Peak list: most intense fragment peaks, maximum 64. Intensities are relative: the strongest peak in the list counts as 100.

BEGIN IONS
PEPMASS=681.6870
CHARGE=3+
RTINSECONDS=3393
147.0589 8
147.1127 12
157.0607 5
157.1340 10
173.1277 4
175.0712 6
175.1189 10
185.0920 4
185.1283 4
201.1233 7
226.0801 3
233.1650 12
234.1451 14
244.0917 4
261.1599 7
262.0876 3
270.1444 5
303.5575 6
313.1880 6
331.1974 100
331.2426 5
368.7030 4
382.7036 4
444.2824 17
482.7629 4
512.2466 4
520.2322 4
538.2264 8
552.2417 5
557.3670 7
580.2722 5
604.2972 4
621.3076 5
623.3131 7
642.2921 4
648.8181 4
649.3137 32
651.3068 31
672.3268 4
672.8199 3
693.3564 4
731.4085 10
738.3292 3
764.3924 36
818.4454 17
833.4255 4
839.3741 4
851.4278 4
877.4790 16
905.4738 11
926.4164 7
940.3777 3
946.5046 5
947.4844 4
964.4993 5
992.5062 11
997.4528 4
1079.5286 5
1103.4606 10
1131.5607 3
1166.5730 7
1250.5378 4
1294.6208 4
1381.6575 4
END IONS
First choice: IADDHVILSSSSSC(+71.04)LLPSK
How sure: 99%
Elemental formula: C87H147N23O31S; Explained intensity: 66%; Bond coverage: 15 of 18; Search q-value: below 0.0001; Source protein: Lambda-crystallin homolog (CRYL1, Q8SPX7); Protein positions: 115-133; Precursor neutral mass: 2042.039 Da
Ions assigned:
- y1, 147.1127
- int. SS-H2O, 157.0607
- a2, 157.1340
- int. LS-CO, 173.1277
- int. SS, 175.0712
- int. PS, 185.0920
- b2, 185.1283
- int. LS, 201.1233
- y2, 234.1451
- int. SC(+71.04), 262.0876
- y3-H2O, 313.1880
- y3, 331.1974
- b7^2+, 382.7036
- y4, 444.2824
- b9^2+, 482.7629
- b5, 552.2417
- y5, 557.3670
- b12-H2O^2+, 604.2972
- a6, 623.3131
- b6, 651.3068
- y6, 731.4085
- b7, 764.3924
- y7, 818.4454
- b8, 877.4790
- y8, 905.4738
- b9-H2O, 946.5046
- b9, 964.4993
- y9, 992.5062
- y10, 1079.5286
- y11, 1166.5730
- b13-H2O, 1294.6208

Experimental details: Sample from Bos taurus. Recorded for this sample: strain: German Holstein; material: kidney cortex and medulla; medium: total mixed ration, 15% crude protein. Proteolysis: trypsin. Source instrument: Q Exactive HF.